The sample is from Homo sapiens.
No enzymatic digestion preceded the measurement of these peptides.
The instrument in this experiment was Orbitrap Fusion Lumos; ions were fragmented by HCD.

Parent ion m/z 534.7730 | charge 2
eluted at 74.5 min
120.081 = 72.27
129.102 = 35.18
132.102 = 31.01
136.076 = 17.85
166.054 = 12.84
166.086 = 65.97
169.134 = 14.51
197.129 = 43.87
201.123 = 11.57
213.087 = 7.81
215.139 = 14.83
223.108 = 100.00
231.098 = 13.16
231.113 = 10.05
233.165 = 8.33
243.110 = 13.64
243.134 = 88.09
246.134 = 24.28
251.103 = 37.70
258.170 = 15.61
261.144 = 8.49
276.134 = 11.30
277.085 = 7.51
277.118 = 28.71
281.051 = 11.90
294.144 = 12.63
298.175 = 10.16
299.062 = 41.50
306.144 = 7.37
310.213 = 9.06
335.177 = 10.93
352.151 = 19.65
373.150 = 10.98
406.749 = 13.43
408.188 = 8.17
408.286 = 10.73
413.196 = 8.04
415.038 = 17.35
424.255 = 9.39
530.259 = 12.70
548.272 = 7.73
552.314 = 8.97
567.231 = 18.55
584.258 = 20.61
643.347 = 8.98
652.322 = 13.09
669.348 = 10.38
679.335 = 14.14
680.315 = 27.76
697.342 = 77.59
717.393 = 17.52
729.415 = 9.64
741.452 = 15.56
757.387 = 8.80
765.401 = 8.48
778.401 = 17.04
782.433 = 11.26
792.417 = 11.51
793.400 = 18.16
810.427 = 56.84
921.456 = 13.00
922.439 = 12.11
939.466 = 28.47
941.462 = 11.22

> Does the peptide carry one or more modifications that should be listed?
No, none to report.

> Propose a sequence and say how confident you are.
SYTPVLNQF (99%)

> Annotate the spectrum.
120.081 = immonium F, 136.076 = immonium Y, 166.086 = y1, 223.108 = a2, 251.103 = b2, 276.134 = y2-H2O, 277.118 = y2-NH3, 294.144 = y2, 298.175 = TPV internal, 310.213 = PVL internal, 352.151 = b3, 408.188 = y3, 424.255 = PVLN internal, 530.259 = b5-H2O, 548.272 = b5, 552.314 = PVLNQ internal, 643.347 = b6-H2O, 717.393 = y6, 757.387 = b7-H2O